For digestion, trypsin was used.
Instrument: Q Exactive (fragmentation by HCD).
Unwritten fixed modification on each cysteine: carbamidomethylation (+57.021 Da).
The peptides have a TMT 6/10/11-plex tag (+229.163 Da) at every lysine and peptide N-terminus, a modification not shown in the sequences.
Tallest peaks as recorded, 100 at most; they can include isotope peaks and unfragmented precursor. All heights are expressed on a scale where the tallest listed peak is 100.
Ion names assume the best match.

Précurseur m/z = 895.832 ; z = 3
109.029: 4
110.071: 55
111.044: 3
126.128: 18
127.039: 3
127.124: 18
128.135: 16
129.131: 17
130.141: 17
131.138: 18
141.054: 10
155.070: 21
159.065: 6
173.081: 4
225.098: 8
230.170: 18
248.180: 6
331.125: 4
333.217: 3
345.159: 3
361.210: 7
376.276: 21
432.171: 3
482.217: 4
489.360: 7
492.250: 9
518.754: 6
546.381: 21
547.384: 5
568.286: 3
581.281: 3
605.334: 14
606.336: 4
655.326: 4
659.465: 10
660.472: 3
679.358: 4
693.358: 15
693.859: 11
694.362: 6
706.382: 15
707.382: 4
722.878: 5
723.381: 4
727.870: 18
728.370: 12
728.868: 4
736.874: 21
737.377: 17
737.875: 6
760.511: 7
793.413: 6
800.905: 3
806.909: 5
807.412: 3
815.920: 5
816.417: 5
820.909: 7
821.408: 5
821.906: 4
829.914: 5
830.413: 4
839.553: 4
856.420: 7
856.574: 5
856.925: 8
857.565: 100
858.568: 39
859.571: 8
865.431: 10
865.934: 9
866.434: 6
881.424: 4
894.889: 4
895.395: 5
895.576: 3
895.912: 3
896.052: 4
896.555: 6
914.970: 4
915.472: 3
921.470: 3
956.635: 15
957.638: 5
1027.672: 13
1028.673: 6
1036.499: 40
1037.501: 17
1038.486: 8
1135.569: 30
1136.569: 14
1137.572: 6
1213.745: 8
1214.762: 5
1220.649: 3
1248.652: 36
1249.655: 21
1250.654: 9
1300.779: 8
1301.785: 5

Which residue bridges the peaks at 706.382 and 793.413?
The interval measures 87.031 and matches serine (S), residue mass 87.032.

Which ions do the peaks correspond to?
376.28  y1 +K
489.36  y2 +L
546.38  y3 +G
659.47  y4 +L
760.51  y5 +T
857.57  y6 +P
956.64  y7 +V
1027.67  y8 +A
1213.75  y9 +W
1300.78  y10 +S
361.21  b1 +M
492.25  b2 +M
605.33  b3 +I
706.38  b4 +T
793.41  b5 +S
921.47  b6 +Q
1036.50  b7 +D
1135.57  b8 +V
1248.65  b9 +L
693.36  b10++ +H
736.87  b11++ +S
829.91  b12++ +W
865.43  b13++ +A
914.97  b14++ +V
839.55  y6-H2O
727.87  b11-H2O++
820.91  b12-H2O++
856.42  b13-H2O++
333.22  a1
1220.65  a9
225.10  internal HS
331.13  internal SQD
432.17  internal TSQD
482.22  internal HSWA
110.07  Imm-H
230.17  whole tag
126.13  reporter
127.12  reporter
128.14  reporter
129.13  reporter
130.14  reporter
131.14  reporter
547.38  y3 M+1
606.34  b3 M+1
660.47  y4 M+1
693.86  b10++ M+1
694.36  b10++ M+2
707.38  b4 M+1
728.37  b11-H2O++ M+1
728.87  b11-H2O++ M+2
737.38  b11++ M+1
737.88  b11++ M+2
821.41  b12-H2O++ M+1
821.91  b12-H2O++ M+2
830.41  b12++ M+1
856.93  b13-H2O++ M+1
858.57  y6 M+1
859.57  y6 M+2
865.93  b13++ M+1
866.43  b13++ M+2
915.47  b14++ M+1
957.64  y7 M+1
1028.67  y8 M+1
1037.50  b7 M+1
1136.57  b8 M+1
1137.57  b8 M+2
1249.66  b9 M+1
1250.65  b9 M+2
1301.79  y10 M+1

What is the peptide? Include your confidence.
MMITSQDVLHSWAVPTLGLK, secure, 99%

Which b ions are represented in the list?
b1, b2, b3, b4, b5, b6, b7, b8, b9, b10, b11, b12, b13 and b14.

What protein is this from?
Cytochrome c oxidase subunit 2 (MT-CO2, P00403), residues 152 to 171.

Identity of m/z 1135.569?
The m/z 1135.569 peak is b8, meaning the first 8 residues (MMITSQDV), charge 1+.